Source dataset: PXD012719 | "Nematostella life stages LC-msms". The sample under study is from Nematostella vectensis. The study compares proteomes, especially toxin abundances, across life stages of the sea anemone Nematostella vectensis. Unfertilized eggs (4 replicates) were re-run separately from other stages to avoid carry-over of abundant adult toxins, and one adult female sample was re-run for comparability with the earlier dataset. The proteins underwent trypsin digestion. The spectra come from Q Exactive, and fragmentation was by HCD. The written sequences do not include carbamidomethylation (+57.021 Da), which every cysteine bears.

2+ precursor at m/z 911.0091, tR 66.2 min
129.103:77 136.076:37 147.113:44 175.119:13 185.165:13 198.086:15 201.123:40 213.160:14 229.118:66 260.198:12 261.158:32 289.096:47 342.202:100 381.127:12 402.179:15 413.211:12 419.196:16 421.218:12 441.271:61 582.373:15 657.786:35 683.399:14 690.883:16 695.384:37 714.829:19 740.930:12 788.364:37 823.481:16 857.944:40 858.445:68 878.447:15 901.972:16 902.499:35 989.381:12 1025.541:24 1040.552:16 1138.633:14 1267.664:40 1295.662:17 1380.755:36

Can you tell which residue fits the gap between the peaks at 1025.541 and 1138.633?
A residue mass of 113.084, that of leucine or isoleucine (L/I), matches the observed gap of 113.092.

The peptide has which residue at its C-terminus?
Lysine, i.e. K.

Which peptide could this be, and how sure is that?
1. DLLVLEISDKPGKHEK	0.99

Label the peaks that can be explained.
342.202 is b3+, 129.103 is y1-H2O+, 229.118 is b2+, 441.271 is b4+, 147.113 is y1+, 1267.664 is y11+, 201.123 is a2+, 695.384 is y6+, 1380.755 is y12+, 902.499 is p-NH3++, 1025.541 is y9+, 690.883 is y12++, 823.481 is y7+, 683.399 is b6+, 1138.633 is y10+, 213.160 is internal-LV, 185.165 is internal-LV-CO, 413.211 is y3+

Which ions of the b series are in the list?
b2, b3, b4 and b6.